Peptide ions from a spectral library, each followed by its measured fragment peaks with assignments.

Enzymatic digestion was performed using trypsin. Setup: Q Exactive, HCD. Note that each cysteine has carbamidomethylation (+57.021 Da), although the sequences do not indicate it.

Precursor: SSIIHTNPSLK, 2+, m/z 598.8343
```
796.433 / 10000 = y7+,
270.145 / 6528 = b3-H2O+,
659.374 / 5508 = y6+,
398.720 / 4316 = y7++,
909.516 / 4287 = y8+,
288.156 / 4126 = b3+,
147.113 / 3406 = y1+,
444.283 / 3215 = y4+,
110.072 / 2703 = Imm-H,
455.263 / 2502 = y8++,
130.087 / 2415 = y1-NH3+,
129.103 / 2212 = y1-H2O+,
589.831 / 2151 = parent-H2O++,
753.392 / 1984 = b7+,
558.325 / 1678 = y5+,
778.423 / 1647 = y7-H2O+,
389.715 / 1619 = y7-H2O++,
260.197 / 1586 = y2+,
826.381 / 1486,
538.301 / 1307 = b5+,
136.076 / 1273,
919.466 / 1261 = b9-H2O+,
175.072 / 1224 = b2+,
446.256 / 1060 = y8-H2O++,
511.805 / 1041 = y9++,
147.077 / 975 = a2+,
251.150 / 943 = internal IH,
735.381 / 901 = b7-H2O+,
175.119 / 885,
937.472 / 863 = b9+,
650.326 / 828,
1022.595 / 821 = y9+,
656.275 / 806,
639.346 / 798 = b6+,
510.306 / 754 = a5+,
201.123 / 743 = internal SI,
969.560 / 698,
856.469 / 687,
632.312 / 684,
939.467 / 682
```
Estimated probability: 99%

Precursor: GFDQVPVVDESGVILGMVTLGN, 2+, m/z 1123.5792
```
547.252 / 10000 = b5+,
896.475 / 5830,
625.204 / 5770,
783.389 / 5587,
124.844 / 5563,
320.124 / 5319 = b3+,
244.093 / 5255,
530.224 / 5052 = b5-NH3+,
519.258 / 4984 = a5+,
502.224 / 4537,
190.082 / 4481 = y2+,
448.183 / 4358 = b4+,
120.081 / 3869 = Imm-F,
724.268 / 3849,
554.168 / 3753,
404.215 / 3683 = y4+,
1009.559 / 3583,
1522.806 / 3510,
215.139 / 3456,
187.144 / 3107,
133.061 / 3031 = y1+,
1066.590 / 3005,
303.167 / 2927 = y3+,
205.097 / 2877 = b2+,
842.444 / 2797 = b8+,
129.103 / 2606,
743.377 / 2568 = b7+,
337.151 / 2498,
124.955 / 2464,
411.223 / 2452 = internal PVVD,
1010.548 / 2440,
484.265 / 2352,
1409.724 / 2336,
1181.617 / 2283,
296.198 / 2281 = internal VPV,
177.103 / 2235 = a2+,
804.431 / 2231 = y8+,
1197.616 / 2221,
1379.735 / 2167,
512.212 / 2165
```
Estimated probability: 90%

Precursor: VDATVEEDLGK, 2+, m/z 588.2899
```
136.076 / 10000,
249.160 / 6192,
376.220 / 5449,
129.103 / 5390 = y1-H2O+,
899.430 / 5351,
147.113 / 4923 = y1+,
175.119 / 4873,
215.103 / 4673 = b2+,
110.072 / 4411,
690.331 / 3651 = y6+,
835.433 / 3548,
345.215 / 3394,
789.402 / 3335 = y7+,
204.135 / 3210 = y2+,
217.082 / 3189,
571.303 / 3101,
275.172 / 3056,
890.443 / 2770 = y8+,
961.484 / 2740 = y9+,
130.087 / 2554 = y1-NH3+,
1076.516 / 2463 = y10+,
187.108 / 2444 = a2+,
790.390 / 2432,
1062.496 / 2370,
301.130 / 2314,
872.490 / 2269,
368.157 / 2119,
185.129 / 1999,
169.098 / 1949,
959.530 / 1867,
990.466 / 1832,
120.081 / 1824,
579.289 / 1709 = parent-H2O++,
998.491 / 1699,
801.464 / 1676,
317.219 / 1613 = y3+,
570.360 / 1596,
480.270 / 1579,
189.087 / 1573,
157.134 / 1539
```
Estimated probability: 90%